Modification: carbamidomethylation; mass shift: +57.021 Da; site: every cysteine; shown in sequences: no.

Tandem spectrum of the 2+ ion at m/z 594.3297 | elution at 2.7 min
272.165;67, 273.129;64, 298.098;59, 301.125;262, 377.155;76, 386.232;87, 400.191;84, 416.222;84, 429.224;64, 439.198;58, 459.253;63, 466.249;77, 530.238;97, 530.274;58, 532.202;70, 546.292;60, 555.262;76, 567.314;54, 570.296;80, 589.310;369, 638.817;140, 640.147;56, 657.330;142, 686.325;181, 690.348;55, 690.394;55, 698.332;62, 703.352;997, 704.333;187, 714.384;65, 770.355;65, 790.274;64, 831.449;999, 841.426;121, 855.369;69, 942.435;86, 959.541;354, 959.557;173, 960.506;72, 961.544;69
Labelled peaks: 589.310: y4, 703.352: y5 +N, 831.449: y6 +K, 416.222: y6++, 959.541: y7 +K, 686.325: y5-NH3, 429.224: KNW internal
Proposed peptide: VEKKNWVER (98%)
Modifications: none | Elemental formula: C53H86N16O15 | Calculated monoisotopic mass: 1186.6459 Da | Error: -0.8 ppm | Bond coverage: 4 of 8 | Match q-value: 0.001 | Order taken from the database: V1-E2, W6-R9

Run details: Species sampled: Saccharomyces cerevisiae. Recorded for this sample: genotype: wild type; method: TiO2 phospho enrichment, timsTOF Flex ddaPASEF. Protein digestion was performed with trypsin.